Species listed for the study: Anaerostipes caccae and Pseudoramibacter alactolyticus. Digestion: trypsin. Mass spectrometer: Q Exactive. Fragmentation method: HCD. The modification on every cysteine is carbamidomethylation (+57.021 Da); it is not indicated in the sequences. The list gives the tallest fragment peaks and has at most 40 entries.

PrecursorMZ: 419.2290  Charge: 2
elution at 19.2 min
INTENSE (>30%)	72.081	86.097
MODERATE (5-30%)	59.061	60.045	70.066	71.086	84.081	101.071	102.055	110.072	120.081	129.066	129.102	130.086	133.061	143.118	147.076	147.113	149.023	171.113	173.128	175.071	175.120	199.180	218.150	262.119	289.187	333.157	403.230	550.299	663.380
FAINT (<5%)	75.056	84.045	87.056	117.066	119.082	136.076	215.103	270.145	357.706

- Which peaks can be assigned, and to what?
  147.113 -> y1 +K | 218.150 -> y2 +A | 289.187 -> y3 +A | 403.230 -> y4 +N | 550.299 -> y5 +F | 663.380 -> y6 +I | 175.071 -> b2 +SS | 129.102 -> y1-18 | 130.086 -> y1-17 | 270.145 -> b3-18 | 60.045 -> a1 | 147.076 -> a2 | 262.119 -> int(FN) | 333.157 -> int(FNA) | 84.081 -> imm K-17 | 86.097 -> imm L/I | 87.056 -> imm N | 120.081 -> imm F

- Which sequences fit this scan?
  1) SSIFNAAK (secure)

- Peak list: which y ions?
  y1, y2, y3, y4, y5 and y6.